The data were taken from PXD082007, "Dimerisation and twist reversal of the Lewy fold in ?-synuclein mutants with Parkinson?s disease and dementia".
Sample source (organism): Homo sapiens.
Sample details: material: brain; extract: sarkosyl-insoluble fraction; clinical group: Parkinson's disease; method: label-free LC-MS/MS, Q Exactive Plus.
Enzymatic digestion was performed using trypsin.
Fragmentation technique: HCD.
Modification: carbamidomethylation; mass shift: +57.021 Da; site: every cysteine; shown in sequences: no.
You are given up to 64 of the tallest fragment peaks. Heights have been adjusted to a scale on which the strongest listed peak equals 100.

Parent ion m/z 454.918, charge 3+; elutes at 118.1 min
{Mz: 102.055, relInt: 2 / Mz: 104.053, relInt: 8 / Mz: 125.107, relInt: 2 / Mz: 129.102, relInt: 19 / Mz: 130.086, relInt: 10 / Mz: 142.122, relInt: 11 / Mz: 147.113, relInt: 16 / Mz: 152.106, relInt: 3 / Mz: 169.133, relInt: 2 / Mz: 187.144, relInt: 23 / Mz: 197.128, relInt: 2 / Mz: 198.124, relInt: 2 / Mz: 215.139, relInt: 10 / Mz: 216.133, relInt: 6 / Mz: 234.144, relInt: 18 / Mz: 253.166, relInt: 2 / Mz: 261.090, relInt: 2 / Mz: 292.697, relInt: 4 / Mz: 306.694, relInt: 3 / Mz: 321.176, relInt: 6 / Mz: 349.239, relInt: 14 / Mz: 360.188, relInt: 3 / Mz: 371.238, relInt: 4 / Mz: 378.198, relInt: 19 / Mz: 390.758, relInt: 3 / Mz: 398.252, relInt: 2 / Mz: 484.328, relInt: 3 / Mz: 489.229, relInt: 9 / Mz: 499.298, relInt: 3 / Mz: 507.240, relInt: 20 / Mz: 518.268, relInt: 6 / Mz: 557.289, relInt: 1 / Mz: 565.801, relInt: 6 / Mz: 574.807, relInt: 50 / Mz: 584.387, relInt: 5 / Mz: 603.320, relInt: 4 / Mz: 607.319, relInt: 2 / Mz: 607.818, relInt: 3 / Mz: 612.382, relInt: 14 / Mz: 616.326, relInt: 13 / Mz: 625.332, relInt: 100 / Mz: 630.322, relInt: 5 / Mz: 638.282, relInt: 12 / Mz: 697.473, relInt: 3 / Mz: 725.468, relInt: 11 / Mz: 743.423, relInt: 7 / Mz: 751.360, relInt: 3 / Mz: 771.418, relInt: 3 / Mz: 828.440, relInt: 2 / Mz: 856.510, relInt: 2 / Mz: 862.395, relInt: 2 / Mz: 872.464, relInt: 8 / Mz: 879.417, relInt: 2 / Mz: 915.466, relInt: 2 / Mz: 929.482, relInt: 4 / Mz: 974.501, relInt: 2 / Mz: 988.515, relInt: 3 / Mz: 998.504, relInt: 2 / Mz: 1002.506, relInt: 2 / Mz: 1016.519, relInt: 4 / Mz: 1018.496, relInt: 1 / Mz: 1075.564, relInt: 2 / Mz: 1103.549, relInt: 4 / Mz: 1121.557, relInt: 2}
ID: ITLRQLMEGSSK, probability 99%
Modified residues: none; Molecular formula: C57H103N17O19S; Calculated monoisotopic mass: 1361.7337 Da; Intensity explained: 80%; Backbone bonds with an ion: 11 of 11; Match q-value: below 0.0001; Observed mass: 1361.732 Da; Order taken from the database: none
Labelled peaks: 147.113 = y1, 234.144 = y2, 321.176 = y3, 378.198 = y4, 507.240 = y5, 638.282 = y6, 751.360 = y7, 879.417 = y8, 518.268 = y9++, 574.807 = y10++, 625.332 = y11++, 215.139 = b2, 484.328 = b4, 612.382 = b5, 306.694 = b5++, 725.468 = b6, 856.510 = b7, 129.102 = y1-H2O, 130.086 = y1-NH3, 216.133 = y2-H2O, 360.188 = y4-H2O, 489.229 = y5-H2O, 862.395 = y8-NH3, 1018.496 = y9-NH3, 565.801 = y10-H2O++, 616.326 = y11-H2O++, 197.128 = b2-H2O, 187.144 = a2, 584.387 = a5, 697.473 = a6, 261.090 = internal ME, 371.238 = internal TLR, 398.252 = internal LRQ, 499.298 = internal TLRQ, 102.055 = immonium E, 104.053 = immonium M